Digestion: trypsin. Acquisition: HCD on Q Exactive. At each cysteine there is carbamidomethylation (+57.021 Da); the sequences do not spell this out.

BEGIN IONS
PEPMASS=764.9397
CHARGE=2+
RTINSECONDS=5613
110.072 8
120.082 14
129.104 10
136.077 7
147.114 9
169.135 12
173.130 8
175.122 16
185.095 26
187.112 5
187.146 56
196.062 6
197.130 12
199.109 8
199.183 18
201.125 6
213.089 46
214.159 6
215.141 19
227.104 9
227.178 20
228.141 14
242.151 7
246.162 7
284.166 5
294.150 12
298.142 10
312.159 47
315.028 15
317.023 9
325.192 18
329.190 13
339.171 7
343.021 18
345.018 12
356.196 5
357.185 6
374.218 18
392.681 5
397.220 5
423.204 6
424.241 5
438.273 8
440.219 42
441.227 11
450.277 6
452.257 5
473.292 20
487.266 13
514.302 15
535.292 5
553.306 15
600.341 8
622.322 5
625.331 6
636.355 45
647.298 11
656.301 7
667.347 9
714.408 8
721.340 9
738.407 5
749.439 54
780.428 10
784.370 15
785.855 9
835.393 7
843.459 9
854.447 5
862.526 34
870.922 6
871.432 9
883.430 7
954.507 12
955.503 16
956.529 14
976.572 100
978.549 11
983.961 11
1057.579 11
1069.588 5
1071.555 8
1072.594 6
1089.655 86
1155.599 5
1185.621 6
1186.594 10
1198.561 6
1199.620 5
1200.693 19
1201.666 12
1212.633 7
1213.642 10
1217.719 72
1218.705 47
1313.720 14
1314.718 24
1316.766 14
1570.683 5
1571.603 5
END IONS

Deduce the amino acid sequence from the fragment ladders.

In neutral form, the 2+ precursor at m/z 764.9397 has a mass of 1527.865 Da.

Reading from the C-terminal end, the y series starts at water plus a proton (19.018):
y1 175.122: +156.104 = R
y2 246.162: +71.040 = A
y3 374.218: +128.056 = Q
y4 473.292: +99.074 = V
y5 636.355: +163.063 = Y
y6 749.439: +113.084 = L/I
y7 862.526: +113.087 = L/I
y8 976.572: +114.046 = N
y9 1089.655: +113.083 = L/I
y10 1217.719: +128.064 = Q
Intact peptide (MH+) less the final y ion: 311.15 = a gap that this step does not resolve

Series: b; read from: N-terminus; start: a proton (1.007):
b2 213.089: +212.082 = a gap consistent with D + P
b3 312.159: +99.070 = V
b4 440.219: +128.060 = Q
b5 553.306: +113.087 = L/I
b6 667.347: +114.041 = N
b7 780.428: +113.081 = L/I

So far the sequence reads {212.082}VQLNLLYVQAR, with masses in place of the unread parts. L is written for L/I.

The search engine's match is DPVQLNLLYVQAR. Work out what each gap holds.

DP weighs 212.080, for the gap of 212.082.
The peptide's calculated mass is 1527.841 Da.

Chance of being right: 99%
Ions assigned: {"y8": 976.572, "y9": 1089.655, "y10": 1217.719, "y6": 749.439, "b3": 312.159, "b2": 213.089, "y5": 636.355, "b4": 440.219, "y7": 862.526, "a2": 185.095, "internal LL": 227.178, "y4": 473.292, "y10-NH3": 1200.693, "y3": 374.218, "internal PVQ": 325.192, "internal LL-CO": 199.183, "y1": 175.122, "b5": 553.306, "y11": 1316.766, "b3-H2O": 294.150, "internal PV-CO": 169.135, "internal PV": 197.130, "b7": 780.428, "b6": 667.347, "internal QL": 242.151, "Y immonium": 136.077, "y2": 246.162, "internal QL-CO": 214.159, "b5-H2O": 535.292, "internal QLN": 356.196, "a3": 284.166}